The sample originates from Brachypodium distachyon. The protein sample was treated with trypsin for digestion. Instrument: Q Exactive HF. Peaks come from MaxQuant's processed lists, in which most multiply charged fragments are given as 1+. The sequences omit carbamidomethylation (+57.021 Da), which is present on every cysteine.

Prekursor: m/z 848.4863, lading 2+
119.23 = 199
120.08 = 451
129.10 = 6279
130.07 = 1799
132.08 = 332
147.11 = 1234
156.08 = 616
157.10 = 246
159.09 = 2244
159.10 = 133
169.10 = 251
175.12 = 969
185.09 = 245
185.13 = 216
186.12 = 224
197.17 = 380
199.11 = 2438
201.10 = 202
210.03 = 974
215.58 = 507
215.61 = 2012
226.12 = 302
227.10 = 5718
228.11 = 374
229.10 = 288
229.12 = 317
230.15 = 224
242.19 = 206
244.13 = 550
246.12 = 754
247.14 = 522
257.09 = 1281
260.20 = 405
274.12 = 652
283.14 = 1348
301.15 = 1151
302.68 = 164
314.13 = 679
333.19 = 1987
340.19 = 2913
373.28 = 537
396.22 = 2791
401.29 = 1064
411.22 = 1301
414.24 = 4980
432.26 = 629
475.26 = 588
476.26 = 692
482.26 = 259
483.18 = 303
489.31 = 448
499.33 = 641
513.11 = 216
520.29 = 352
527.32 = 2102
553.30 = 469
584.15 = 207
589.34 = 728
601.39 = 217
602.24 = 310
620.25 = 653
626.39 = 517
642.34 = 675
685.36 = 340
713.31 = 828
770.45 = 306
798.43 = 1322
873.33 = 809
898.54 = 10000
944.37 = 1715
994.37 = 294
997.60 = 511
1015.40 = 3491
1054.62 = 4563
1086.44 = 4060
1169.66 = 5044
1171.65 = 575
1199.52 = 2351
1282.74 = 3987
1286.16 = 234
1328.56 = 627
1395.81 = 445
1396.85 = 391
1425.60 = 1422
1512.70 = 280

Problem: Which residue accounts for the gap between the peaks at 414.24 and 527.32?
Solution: The peaks are 113.08 apart, matching leucine or isoleucine (L/I) with residue mass 113.08.

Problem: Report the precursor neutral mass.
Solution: 1694.958 Da, obtained as 2 × (m/z − 1.00728).

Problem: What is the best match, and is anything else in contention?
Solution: GDKLIDGVPATLDLLR (99%)

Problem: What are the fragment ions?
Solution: 175.12 y1; 283.14 b3-18; 301.15 b3; 396.22 b4-18; 401.29 y3; 414.24 b4; 475.26 b10-17^2; 527.32 b5; 642.34 b6; 798.43 b8; 898.54 y8; 997.60 y9; 1054.62 y10; 1169.66 y11; 1282.74 y12; 1395.81 y13

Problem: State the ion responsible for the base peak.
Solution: At m/z 898.54 the ion is y8, which denotes the last 8 residues (PATLDLLR), charge 1+.

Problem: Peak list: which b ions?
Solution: b3, b4, b5, b6 and b8.